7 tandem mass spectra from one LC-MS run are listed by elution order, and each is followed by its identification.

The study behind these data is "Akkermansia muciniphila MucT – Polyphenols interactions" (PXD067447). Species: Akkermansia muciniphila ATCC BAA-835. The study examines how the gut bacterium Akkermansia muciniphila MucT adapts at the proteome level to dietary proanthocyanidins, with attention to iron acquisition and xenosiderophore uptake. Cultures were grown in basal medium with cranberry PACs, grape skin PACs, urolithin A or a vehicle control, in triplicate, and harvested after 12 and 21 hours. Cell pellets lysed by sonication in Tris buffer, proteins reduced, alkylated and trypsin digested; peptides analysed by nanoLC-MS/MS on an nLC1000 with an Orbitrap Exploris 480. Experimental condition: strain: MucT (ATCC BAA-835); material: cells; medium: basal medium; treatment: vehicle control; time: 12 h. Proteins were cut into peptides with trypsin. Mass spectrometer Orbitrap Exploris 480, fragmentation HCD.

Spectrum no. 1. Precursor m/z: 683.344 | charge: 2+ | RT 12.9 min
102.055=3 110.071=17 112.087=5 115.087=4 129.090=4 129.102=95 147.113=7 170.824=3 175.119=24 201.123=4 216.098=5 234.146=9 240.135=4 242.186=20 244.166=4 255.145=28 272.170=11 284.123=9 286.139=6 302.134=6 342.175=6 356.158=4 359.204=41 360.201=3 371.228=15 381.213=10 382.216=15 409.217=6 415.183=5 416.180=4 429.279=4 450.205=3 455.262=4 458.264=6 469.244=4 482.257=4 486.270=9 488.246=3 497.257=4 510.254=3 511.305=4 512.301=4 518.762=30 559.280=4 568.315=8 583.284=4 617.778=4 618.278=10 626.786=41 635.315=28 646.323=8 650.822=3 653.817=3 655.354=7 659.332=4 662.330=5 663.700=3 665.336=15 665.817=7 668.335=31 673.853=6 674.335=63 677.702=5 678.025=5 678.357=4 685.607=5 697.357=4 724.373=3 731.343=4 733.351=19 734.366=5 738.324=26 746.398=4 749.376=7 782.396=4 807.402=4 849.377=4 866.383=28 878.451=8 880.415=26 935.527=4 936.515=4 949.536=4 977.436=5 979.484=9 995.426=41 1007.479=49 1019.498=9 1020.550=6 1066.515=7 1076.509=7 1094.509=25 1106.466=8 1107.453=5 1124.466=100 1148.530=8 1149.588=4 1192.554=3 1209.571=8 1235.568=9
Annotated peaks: 175.12 (y1); 272.17 (y2); 359.20 (y3); 488.25 (y4); 559.28 (y5); 646.32 (y6); 733.35 (y7); 880.42 (y8); 518.76 (y9(2+)); 583.28 (y10(2+)); 201.12 (b2); 486.27 (b4); 807.40 (b7); 878.45 (b8); 1007.48 (b9); 1094.51 (b10); 255.15 (y2-NH3); 342.18 (y3-NH3); 1019.50 (y9-NH3); 510.25 (y9-NH3(2+)); 1148.53 (y10-NH3); 1235.57 (y11-NH3); 618.28 (y11-NH3(2+)); 469.24 (b4-NH3); 1076.51 (b10-H2O); 979.48 (a9); 1066.52 (a10); 674.34 (precursor-H2O(2+)); 102.06 (E immonium); 112.09 (R-NH3 immonium)
Proposed peptide: LSERFSSAESPR
Confidence: 99%
Bonds covered: 10 of 11

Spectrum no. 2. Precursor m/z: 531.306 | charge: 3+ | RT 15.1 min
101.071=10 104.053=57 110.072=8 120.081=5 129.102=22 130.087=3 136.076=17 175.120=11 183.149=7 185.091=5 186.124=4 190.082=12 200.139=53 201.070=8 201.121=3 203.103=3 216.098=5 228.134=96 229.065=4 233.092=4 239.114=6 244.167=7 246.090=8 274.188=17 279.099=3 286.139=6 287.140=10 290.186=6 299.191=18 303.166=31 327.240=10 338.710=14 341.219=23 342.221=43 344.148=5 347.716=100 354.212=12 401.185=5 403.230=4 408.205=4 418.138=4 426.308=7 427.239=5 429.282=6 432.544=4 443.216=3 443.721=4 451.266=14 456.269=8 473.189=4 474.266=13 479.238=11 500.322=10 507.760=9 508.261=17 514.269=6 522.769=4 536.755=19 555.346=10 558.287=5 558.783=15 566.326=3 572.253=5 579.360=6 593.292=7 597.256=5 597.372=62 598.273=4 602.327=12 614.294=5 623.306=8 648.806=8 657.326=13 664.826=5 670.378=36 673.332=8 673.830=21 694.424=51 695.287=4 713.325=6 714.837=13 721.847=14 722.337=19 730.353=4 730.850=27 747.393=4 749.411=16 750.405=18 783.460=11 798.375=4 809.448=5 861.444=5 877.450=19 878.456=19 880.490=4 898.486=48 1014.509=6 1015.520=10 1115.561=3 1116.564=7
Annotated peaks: 244.17 (y2); 429.28 (y4); 500.32 (y5); 597.37 (y6); 299.19 (y6(2+)); 694.42 (y7); 347.72 (y7(2+)); 809.45 (y8); 327.24 (b3); 426.31 (b4); 555.35 (b5); 670.38 (b6); 783.46 (b7); 898.49 (b8); 129.10 (y1-H2O); 130.09 (y1-NH3); 344.15 (int VED); 354.21 (int PAGK); 443.22 (int VVED); 451.27 (int PPAGK); 473.19 (int EDLD)
Proposed peptide: KVVVEDLDPPAGKPK
Confidence: 99%
Bonds covered: 10 of 14
Further peaks fit a co-eluting peptide: MNTETHQFQAEVR (3+), giving 175.12 (y1); 246.09 (b2); 274.19 (y2); 403.23 (y3); 474.27 (y4); 602.33 (y5); 877.45 (y7); 1014.51 (y8); 1115.56 (y9)

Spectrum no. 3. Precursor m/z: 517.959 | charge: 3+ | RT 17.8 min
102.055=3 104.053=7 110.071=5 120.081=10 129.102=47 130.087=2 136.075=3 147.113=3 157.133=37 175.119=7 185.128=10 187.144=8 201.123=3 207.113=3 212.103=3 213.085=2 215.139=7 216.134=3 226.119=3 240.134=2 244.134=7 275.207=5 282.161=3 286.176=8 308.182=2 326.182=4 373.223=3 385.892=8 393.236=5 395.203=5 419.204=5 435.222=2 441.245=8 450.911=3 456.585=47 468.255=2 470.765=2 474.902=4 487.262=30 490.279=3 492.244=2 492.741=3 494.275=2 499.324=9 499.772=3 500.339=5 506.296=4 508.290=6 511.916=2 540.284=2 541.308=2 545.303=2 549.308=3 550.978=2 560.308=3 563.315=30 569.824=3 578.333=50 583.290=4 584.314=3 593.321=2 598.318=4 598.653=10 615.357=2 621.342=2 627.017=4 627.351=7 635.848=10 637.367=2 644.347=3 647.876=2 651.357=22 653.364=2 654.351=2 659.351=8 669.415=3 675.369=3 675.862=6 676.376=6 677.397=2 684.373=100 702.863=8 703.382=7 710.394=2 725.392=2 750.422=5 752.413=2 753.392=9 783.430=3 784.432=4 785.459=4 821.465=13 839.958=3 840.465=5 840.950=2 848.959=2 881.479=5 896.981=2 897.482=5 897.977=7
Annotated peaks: 175.12 (y1); 487.26 (y4); 244.13 (y4(2+)); 615.36 (y5); 308.18 (y5(2+)); 785.46 (y7); 393.24 (y7(2+)); 578.33 (y10(2+)); 635.85 (y11(2+)); 684.37 (y12(2+)); 456.59 (y12(3+)); 494.28 (y13(3+)); 185.13 (b2); 569.82 (y10-NH3(2+)); 675.37 (y12-H2O(2+)); 675.86 (y12-NH3(2+)); 157.13 (a2); 441.25 (int KPSQ); 468.26 (int PDVR)
Proposed peptide: ALPDVRDGLKPSQR
Confidence: 99%
Bonds covered: 8 of 13
Further peaks fit a co-eluting peptide: TLAVPEHLR (2+), giving 215.14 (b2); 286.18 (b3); 651.36 (y5); 750.42 (y6); 821.47 (y7)

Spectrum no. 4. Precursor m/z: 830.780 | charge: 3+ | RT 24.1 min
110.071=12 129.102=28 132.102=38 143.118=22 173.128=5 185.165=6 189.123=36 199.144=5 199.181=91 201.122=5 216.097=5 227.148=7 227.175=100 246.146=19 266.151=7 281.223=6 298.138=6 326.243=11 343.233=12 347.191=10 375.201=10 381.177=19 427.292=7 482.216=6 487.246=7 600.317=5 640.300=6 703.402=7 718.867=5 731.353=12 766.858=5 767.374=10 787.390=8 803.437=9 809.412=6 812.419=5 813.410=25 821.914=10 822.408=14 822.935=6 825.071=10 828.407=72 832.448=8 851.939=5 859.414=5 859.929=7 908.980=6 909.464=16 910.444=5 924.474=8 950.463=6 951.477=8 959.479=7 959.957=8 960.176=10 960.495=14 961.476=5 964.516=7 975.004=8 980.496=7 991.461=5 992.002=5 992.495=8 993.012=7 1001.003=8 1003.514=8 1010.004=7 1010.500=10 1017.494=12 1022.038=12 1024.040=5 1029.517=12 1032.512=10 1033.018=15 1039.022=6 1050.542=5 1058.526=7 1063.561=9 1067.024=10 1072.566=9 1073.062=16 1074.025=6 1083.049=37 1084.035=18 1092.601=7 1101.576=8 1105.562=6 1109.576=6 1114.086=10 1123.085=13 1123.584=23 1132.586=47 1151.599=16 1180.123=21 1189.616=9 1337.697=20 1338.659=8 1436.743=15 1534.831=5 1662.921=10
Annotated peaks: 132.10 (y1); 189.12 (y2); 246.15 (y3); 347.19 (y4); 731.35 (y8); 828.41 (y9); 924.47 (y18(2+)); 975.00 (y19(2+)); 1032.51 (y20(2+)); 1083.05 (y21(2+)); 1132.59 (y22(2+)); 227.18 (b2); 326.24 (b3); 427.29 (b4); 703.40 (b13(2+)); 1534.83 (b14); 1662.92 (b15); 964.52 (b18(2+)); 1022.04 (b19(2+)); 1072.57 (b20(2+)); 1123.09 (b21(2+)); 1151.60 (b22(2+)); 1180.12 (b23(2+)); 1074.03 (y21-H2O(2+)); 1123.58 (y22-H2O(2+)); 1063.56 (b20-H2O(2+)); 1114.09 (b21-H2O(2+)); 199.18 (a2); 173.13 (int VT-CO); 201.12 (int VT); 216.10 (int TGG); 266.15 (int PPA); 381.18 (int PPAD); 1033.02 (y20(2+)+i); 1073.06 (b20(2+)+i)
Proposed peptide: LLVTDTPRPVNKAEQPPADTTGGI
Confidence: 99%
Bonds covered: 15 of 23

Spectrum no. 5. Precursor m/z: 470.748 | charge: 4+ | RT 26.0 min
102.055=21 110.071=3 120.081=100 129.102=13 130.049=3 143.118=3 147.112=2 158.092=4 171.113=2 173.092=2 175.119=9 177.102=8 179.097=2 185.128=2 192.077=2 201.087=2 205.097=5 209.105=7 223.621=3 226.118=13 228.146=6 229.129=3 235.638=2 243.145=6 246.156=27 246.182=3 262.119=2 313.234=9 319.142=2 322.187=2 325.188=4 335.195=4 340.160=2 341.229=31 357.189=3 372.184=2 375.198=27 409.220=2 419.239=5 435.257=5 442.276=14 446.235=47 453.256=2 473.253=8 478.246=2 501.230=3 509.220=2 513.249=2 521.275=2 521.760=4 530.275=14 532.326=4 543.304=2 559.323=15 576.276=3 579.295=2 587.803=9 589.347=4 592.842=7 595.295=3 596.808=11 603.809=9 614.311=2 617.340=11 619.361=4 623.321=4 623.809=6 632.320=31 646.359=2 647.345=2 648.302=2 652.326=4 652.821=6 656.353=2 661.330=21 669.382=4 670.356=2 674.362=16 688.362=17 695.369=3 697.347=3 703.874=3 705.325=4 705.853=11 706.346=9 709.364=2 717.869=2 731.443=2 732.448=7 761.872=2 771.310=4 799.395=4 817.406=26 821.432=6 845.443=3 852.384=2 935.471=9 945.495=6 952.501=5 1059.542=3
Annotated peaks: 175.12 (y1); 246.16 (y2); 375.20 (y3); 446.24 (y4); 223.62 (y4(2+)); 559.32 (y5); 688.36 (y6); 817.41 (y7); 945.50 (y8); 473.25 (y8(2+)); 1059.54 (y9); 530.28 (y9(2+)); 603.81 (y10(2+)); 632.32 (y11(2+)); 705.85 (y12(2+)); 228.15 (b2); 341.23 (b3); 235.64 (b4(2+)); 617.34 (b5); 674.36 (b6); 821.43 (b7); 935.47 (b8); 596.81 (b10(2+)); 661.33 (b11(2+)); 717.87 (b12(2+)); 158.09 (y1-NH3); 229.13 (y2-NH3); 357.19 (y3-H2O); 179.10 (y3-H2O(2+)); 670.36 (y6-H2O); 799.40 (y7-H2O); 521.76 (y9-NH3(2+)); 595.30 (y10-NH3(2+)); 623.81 (y11-NH3(2+)); 697.35 (y12-NH3(2+)); 656.35 (b6-H2O); 587.80 (b10-H2O(2+)); 652.33 (b11-H2O(2+)); 652.82 (b11-NH3(2+)); 709.36 (b12-NH3(2+)); 313.23 (a3); 589.35 (a5); 173.09 (int AE-CO); 177.10 (int FG-CO); 185.13 (int AI); 201.09 (int AE); 205.10 (int FG); 243.15 (int NK); 262.12 (int FN); 319.14 (int GFN); 501.23 (int NKEE); 102.06 (E immonium); 120.08 (F immonium)
Proposed peptide: RAIEFGFNKEELAEAR
Confidence: 99%
Bonds covered: 14 of 15

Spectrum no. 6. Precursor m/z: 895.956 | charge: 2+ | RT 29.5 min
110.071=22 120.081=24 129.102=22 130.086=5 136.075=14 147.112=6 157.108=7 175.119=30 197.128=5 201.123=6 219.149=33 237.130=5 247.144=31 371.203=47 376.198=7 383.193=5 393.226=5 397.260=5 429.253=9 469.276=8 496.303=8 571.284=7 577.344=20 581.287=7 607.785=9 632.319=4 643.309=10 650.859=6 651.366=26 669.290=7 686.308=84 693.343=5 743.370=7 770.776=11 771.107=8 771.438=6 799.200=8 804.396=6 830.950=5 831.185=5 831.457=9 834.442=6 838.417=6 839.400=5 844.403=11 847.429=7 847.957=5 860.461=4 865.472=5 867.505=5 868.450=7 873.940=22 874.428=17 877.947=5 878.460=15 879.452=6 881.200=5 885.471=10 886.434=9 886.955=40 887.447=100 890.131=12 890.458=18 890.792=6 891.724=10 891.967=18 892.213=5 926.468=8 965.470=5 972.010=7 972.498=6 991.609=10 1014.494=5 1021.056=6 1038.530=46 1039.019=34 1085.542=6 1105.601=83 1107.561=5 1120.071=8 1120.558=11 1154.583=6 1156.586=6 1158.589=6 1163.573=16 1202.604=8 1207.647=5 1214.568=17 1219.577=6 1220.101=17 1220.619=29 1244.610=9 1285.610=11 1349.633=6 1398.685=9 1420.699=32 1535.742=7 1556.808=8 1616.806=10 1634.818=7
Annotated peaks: 175.12 (y1); 393.23 (y3); 577.34 (y5); 834.44 (y7); 1105.60 (y10); 1220.62 (y11); 1420.70 (y13); 1535.74 (y14); 1634.82 (y15); 371.20 (b3); 571.28 (b5); 686.31 (b6); 1085.54 (b10); 1214.57 (b11); 607.79 (b11(2+)); 1285.61 (b12); 643.31 (b12(2+)); 1398.69 (b13); 1616.81 (b15); 157.11 (y1-H2O); 376.20 (y3-NH3); 1202.60 (y11-H2O); 669.29 (b6-NH3); 886.96 (precursor-H2O(2+)); 887.45 (precursor-NH3(2+)); 120.08 (F immonium)
Proposed peptide: RVDAEDGTLQEAIAFR
Confidence: 99%
Bonds covered: 11 of 15

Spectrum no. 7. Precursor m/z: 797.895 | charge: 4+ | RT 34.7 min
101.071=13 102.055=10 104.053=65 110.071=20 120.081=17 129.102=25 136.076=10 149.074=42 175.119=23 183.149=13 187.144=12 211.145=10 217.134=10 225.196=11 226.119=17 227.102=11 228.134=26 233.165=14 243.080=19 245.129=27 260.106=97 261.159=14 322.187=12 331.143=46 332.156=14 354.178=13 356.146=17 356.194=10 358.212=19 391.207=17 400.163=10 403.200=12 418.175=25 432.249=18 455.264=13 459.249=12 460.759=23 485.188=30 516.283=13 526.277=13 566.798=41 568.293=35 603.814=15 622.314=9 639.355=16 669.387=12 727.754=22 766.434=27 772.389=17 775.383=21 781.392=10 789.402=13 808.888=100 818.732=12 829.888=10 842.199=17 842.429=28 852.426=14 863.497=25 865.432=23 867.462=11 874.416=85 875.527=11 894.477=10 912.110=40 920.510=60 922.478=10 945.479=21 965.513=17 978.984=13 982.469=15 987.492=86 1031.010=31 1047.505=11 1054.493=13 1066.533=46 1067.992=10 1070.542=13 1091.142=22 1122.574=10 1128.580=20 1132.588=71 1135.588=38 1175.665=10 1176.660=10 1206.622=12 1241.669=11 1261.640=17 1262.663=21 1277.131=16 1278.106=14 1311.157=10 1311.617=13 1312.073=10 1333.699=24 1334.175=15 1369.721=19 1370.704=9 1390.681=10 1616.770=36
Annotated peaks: 175.12 (y1); 432.25 (y4); 772.39 (y8); 829.89 (y16(2+)); 978.98 (y19(2+)); 1047.51 (y20(2+)); 874.42 (y25(3+)); 912.11 (y26(3+)); 228.13 (b3); 356.19 (b4); 455.26 (b5); 245.13 (y2-NH3); 101.07 (a2); 102.06 (E immonium); 110.07 (H immonium); 120.08 (F immonium)
Proposed peptide: AGVQVLPVDSEHNAIFQCLNGSHGGPEAVSR
Confidence: 90%
Bonds covered: 10 of 30
Further peaks fit a co-eluting peptide: MQASPFLPEEEPDGPPPLHFR (3+), giving 260.11 (b2); 322.19 (y2); 331.14 (b3); 418.18 (b4); 459.25 (y3); 669.39 (y5); 766.43 (y6); 775.38 (b7); 920.51 (y8); 1132.59 (y10); 1261.64 (y11); 1390.68 (y12); 1616.77 (y14)